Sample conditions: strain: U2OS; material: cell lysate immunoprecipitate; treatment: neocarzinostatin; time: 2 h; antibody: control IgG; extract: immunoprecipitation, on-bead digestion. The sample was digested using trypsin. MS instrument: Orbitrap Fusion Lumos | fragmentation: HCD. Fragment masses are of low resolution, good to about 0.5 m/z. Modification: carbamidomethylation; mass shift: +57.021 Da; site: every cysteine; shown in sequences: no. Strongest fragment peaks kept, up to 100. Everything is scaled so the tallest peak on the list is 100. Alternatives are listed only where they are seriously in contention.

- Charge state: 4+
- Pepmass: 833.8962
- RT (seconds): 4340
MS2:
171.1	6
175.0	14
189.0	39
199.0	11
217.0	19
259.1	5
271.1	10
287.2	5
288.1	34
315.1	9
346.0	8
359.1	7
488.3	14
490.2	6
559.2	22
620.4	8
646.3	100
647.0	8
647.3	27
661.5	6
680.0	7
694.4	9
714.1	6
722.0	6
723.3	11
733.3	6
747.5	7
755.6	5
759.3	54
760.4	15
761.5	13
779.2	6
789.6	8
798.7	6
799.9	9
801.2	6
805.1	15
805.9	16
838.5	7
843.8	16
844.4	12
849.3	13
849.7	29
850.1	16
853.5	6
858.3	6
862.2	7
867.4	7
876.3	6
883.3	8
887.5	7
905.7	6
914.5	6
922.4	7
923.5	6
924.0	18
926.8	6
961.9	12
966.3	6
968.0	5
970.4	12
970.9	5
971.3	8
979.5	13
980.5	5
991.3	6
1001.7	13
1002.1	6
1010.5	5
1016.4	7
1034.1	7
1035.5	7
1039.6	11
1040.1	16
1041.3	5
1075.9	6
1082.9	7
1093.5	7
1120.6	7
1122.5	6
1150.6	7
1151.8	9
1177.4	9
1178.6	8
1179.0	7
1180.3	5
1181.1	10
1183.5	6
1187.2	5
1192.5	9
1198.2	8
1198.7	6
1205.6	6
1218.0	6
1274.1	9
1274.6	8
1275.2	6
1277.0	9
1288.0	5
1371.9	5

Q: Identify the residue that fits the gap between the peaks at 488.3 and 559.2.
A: The match is alanine (A): gap 70.9, residue mass 71.0.

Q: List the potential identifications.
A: DTDSEEEIREAFRVFDKDGNGYISAAELR, very strong

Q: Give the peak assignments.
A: y1 = 175.0, y2 = 288.1, y4 = 488.3, y5 = 559.2, y6 = 646.3, y7 = 759.3, y8 = 922.4, y9 = 979.5, y9++ = 490.2, y10 = 1093.5, y11 = 1150.6, y27+++ = 1039.6, b2 = 217.0, b16++ = 970.4, b20++ = 1177.4, y2-NH3 = 271.1, b2-H2O = 199.0, a2 = 189.0, y7 isotope = 760.4, y9 isotope = 980.5

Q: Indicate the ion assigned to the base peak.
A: The signal at m/z 646.3 corresponds to y6, namely the last 6 residues (SAAELR), charge 1+.

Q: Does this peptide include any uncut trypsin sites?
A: missed=3; after R9, R13 and K17.

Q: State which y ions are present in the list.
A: y1, y2, y4, y5, y6, y7, y8, y9, y10, y11 and y27.